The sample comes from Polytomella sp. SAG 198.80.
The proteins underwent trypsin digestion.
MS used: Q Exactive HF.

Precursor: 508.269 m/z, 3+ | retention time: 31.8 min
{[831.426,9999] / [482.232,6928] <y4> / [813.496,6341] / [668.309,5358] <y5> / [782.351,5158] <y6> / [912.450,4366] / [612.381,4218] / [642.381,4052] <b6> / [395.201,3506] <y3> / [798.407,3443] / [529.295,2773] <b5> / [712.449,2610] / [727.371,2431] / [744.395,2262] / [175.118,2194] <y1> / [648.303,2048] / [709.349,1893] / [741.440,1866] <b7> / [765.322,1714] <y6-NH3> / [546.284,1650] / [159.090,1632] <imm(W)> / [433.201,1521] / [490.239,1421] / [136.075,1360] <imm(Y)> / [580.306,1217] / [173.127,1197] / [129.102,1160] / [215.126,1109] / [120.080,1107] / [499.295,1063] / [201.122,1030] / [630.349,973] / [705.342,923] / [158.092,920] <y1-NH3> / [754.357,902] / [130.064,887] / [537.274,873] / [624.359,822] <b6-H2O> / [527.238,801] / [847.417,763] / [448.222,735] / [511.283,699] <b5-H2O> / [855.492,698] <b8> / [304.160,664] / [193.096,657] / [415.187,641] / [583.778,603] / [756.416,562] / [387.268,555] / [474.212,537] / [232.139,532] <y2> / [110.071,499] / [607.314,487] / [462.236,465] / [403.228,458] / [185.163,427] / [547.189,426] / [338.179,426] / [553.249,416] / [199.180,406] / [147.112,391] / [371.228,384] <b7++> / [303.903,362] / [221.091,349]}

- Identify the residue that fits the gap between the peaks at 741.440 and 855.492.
  Gap 114.052: asparagine (N), residue mass 114.043.

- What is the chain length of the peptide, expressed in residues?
  The peptide is 13 residues long.

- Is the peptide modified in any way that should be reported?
  No, none.

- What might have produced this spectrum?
  TGLKEIVNWSYGR
Confidence: 99%

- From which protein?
  NADH dehydrogenase [ubiquinone] 1 beta subcomplex subunit 9 (PPAR00522_LOCUS1245, A0A7S0UJY7, Polytomella parva), residues 21 to 33.